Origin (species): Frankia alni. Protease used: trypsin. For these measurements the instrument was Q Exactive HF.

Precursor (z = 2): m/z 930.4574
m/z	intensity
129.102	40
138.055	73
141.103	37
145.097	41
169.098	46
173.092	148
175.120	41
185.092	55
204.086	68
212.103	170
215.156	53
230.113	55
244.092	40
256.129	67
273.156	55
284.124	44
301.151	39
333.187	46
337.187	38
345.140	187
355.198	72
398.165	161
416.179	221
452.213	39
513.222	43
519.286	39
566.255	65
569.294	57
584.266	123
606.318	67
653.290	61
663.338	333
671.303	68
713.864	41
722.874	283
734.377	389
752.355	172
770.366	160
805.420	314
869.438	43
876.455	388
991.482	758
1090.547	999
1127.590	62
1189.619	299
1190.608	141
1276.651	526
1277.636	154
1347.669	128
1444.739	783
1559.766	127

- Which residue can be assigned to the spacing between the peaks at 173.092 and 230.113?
  Measured gap 57.021 versus residue mass 57.021: a match to glycine (G).

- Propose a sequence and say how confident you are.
  - ATGADPASVVDAAAGSSVTGR (confidence 99%)

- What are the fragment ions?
  141.103 int PA-CO | 145.097 a2+ | 169.098 int PA | 173.092 b2+ | 175.120 y1+ | 212.103 b3-H2O+ | 230.113 b3+ | 244.092 int GAD | 256.129 int PAS | 273.156 a4+ | 284.124 int ADP | 301.151 b4+ | 333.187 y3+ | 345.140 int TGAD | 355.198 int PASV | 398.165 b5-H2O+ | 416.179 b5+ | 513.222 b6+ | 519.286 y5+ | 566.255 b7-H2O+ | 569.294 int PASVVD | 584.266 b7+ | 606.318 y6+ | 653.290 b8-H2O+ | 663.338 y7+ | 671.303 b8+ | 713.864 y16-H2O++ | 722.874 y16++ | 734.377 y8+ | 752.355 b9-H2O+ | 770.366 b9+ | 805.420 y9+ | 869.438 b10+ | 876.455 y10+ | 991.482 y11+ | 1090.547 y12+ | 1189.619 y13+ | 1276.651 y14+ | 1347.669 y15+ | 1444.739 y16+ | 1559.766 y17+

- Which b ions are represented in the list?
  b2, b3, b4, b5, b6, b7, b8, b9 and b10.

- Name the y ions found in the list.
  y1, y3, y5, y6, y7, y8, y9, y10, y11, y12, y13, y14, y15, y16 and y17.

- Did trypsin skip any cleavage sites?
  No missed sites.

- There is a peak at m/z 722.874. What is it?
  The annotation at m/z 722.874 is y16++, which stands for the last 16 residues (PASVVDAAAGSSVTGR), charge 2+.